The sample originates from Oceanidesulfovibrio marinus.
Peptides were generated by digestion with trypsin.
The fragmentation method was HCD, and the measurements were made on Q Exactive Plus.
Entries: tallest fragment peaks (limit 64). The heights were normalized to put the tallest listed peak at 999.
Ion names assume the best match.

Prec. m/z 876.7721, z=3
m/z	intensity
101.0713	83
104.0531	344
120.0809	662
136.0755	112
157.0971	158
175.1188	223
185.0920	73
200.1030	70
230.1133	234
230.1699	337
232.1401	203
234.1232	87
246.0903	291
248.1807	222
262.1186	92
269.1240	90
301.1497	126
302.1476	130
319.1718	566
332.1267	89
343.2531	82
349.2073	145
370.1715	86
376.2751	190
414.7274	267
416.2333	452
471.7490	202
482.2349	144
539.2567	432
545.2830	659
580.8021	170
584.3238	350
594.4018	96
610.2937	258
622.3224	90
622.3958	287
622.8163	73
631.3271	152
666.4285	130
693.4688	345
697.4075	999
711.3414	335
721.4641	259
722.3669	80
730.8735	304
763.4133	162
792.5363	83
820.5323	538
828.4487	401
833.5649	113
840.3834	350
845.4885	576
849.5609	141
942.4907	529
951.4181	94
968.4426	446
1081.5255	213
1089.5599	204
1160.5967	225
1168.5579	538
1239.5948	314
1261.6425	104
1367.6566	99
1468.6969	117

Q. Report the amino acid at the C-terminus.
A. Arginine (R).

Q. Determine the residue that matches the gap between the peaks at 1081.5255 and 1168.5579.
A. The observed gap, 87.0324, agrees with the residue mass of serine (S), 87.0320.

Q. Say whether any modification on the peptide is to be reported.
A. Yes, this peptide carries a TMT 6/10/11-plex tag on the N-terminus.

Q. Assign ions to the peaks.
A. 175.1188 [y1], 232.1401 [y2], 319.1718 [y3], 482.2349 [y4], 539.2567 [y5], 610.2937 [y6], 711.3414 [y7], 840.3834 [y8], 968.4426 [y9], 1081.5255 [y10], 1168.5579 [y11], 1239.5948 [y12], 1367.6566 [y13], 1468.6969 [y14], 416.2333 [b2], 584.3238 [b4], 697.4075 [b5], 828.4487 [b6], 942.4907 [b7], 1089.5599 [b8], 1160.5967 [b9], 1261.6425 [b10], 302.1476 [y3-NH3], 951.4181 [y9-NH3], 200.1030 [internal-QA], 230.1133 [internal-TQ], 234.1232 [internal-NF-CO], 246.0903 [internal-MN], 262.1186 [internal-NF], 301.1497 [internal-ATQ], 101.0713 [immonium Q], 104.0531 [immonium M], 120.0809 [immonium F], 136.0755 [immonium Y], 230.1699 [intact tag]

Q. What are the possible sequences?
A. (tmt)-ADPALMNFATQASLQETAGYSGR (confidence 99%)